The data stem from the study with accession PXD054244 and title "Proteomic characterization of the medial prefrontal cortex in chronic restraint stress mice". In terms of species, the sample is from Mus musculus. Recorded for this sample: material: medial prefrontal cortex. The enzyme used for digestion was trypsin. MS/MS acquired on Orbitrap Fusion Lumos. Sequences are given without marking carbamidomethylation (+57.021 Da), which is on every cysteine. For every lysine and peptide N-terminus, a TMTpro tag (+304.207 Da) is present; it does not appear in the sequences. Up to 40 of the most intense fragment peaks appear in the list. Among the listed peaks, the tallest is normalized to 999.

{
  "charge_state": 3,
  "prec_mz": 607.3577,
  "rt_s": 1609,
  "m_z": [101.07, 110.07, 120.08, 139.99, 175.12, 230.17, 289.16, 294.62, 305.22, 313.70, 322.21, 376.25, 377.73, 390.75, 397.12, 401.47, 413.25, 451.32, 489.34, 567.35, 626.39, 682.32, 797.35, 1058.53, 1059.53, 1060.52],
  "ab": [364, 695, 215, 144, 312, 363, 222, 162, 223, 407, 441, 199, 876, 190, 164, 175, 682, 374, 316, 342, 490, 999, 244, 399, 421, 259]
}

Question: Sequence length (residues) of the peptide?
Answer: Its length is 12 residues.

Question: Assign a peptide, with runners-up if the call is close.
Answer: {"ALHQAVTEAGSK": "confident, 99%"}

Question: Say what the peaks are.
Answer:
101.07: imm. Q
110.07: imm. H
305.22: whole tag
313.70: b3^2+
376.25: b1
377.73: b4^2+
413.25: b5^2+
451.32: y1
489.34: b2
626.39: b3

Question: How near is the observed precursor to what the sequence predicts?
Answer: +3.5 ppm, based on a calculated m/z of 607.3556.